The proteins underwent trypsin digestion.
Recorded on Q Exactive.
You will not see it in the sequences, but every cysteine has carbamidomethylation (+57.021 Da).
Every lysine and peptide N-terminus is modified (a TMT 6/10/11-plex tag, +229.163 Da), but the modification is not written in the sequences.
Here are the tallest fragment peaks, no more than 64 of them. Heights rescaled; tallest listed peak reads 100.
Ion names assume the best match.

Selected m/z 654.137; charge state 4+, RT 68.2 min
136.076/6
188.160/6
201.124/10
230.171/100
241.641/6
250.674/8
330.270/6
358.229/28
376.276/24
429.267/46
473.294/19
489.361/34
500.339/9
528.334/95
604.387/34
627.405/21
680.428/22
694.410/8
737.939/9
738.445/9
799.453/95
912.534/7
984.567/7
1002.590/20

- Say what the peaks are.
    376.276 y1
  489.361 y2
  604.387 y3
  1002.590 y7
  680.428 y8 2+
  737.939 y9 2+
  358.229 b1
  429.267 b2
  528.334 b3
  627.405 b4
  799.453 b6
  912.534 b7
  984.567 y7-H2O
  500.339 a3
  473.294 internal DK
  230.171 tag ion
  738.445 y9 2+ M+1

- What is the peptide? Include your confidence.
  QAVVGDINIDKPGMIDLK
Confidence in the match: very strong, 99%